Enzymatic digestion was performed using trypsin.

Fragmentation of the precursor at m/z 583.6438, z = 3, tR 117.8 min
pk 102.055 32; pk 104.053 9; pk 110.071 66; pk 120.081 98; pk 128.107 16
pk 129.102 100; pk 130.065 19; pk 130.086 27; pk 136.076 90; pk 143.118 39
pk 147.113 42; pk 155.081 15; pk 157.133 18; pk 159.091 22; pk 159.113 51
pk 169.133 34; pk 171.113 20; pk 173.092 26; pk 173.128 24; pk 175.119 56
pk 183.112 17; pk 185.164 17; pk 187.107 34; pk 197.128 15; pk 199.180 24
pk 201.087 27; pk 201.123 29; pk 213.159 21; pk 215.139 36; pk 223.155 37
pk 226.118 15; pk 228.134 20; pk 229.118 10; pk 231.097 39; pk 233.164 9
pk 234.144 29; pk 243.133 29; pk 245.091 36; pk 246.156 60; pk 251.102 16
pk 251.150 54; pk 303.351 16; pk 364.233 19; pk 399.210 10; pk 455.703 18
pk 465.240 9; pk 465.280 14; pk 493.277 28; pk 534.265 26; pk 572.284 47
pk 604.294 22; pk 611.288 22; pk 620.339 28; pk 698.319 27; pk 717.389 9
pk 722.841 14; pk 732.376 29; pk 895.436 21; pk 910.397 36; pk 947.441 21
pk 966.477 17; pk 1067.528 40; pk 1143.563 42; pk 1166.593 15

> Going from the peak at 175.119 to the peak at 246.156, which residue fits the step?
They sit 71.037 apart, and that matches alanine (A) (residue mass 71.037).

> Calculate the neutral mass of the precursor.
Using (m/z − 1.00728) × 3, the mass is 1747.910 Da.

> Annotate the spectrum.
[(102.055, "immonium E"), (110.071, "immonium H"), (175.119, "y1"), (215.139, "a2"), (243.133, "b2"), (246.156, "y2"), (364.233, "internal IHI"), (465.240, "y12+++"), (465.280, "a4"), (493.277, "b4"), (572.284, "y10++"), (717.389, "y6"), (947.441, "y8"), (1143.563, "y10")]

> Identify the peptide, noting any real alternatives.
IEIHIPVDDLDKDAR, probability 99%